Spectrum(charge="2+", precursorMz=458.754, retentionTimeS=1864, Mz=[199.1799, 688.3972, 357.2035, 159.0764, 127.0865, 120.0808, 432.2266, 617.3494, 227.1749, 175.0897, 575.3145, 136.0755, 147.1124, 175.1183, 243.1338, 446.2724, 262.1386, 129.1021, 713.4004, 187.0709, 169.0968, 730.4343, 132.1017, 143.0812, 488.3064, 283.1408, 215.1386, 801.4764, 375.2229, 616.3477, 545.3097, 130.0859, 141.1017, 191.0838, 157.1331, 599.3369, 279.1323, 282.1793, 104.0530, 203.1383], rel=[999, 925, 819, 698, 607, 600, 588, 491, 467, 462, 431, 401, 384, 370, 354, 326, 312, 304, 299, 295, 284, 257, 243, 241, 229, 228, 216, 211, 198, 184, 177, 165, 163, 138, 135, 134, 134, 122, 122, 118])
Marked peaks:
129.10,y1-18
130.09,y1-17
147.11,y1
159.08,a2
187.07,b2
262.14,y2
357.20,y6-17(2+)
375.22,y3
488.31,y4
599.34,y5-18
617.35,y5
713.40,y6-17
730.43,y6
801.48,y7
Plausible peptides:
1. DAIELLDK, probability 99%
Elemental formula: C40H69N9O15
Calculated monoisotopic mass: 915.4913 Da
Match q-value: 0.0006
Observed mass: 915.493 Da
Order taken from the database: none

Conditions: Sample organism: Arabidopsis thaliana. The study looks for proteins that interact with QQS in Arabidopsis anthers at flower stages 12-15. Anthers from plants overexpressing tagged QQS (35S:QQS-Flag or 35S:QQS-GFP) and from wild type were immunoprecipitated with anti-FLAG or anti-GFP and analysed by MS. Wild type serves as the background control for each tag. Sample conditions: material: anthers; time: flower stage 12-15; genotype: QQS overexpression (35S:QQS-Flag); extract: anti-FLAG immunoprecipitation. Proteins were digested with trypsin. Fragmentation was carried out by HCD, with LTQ as the instrument.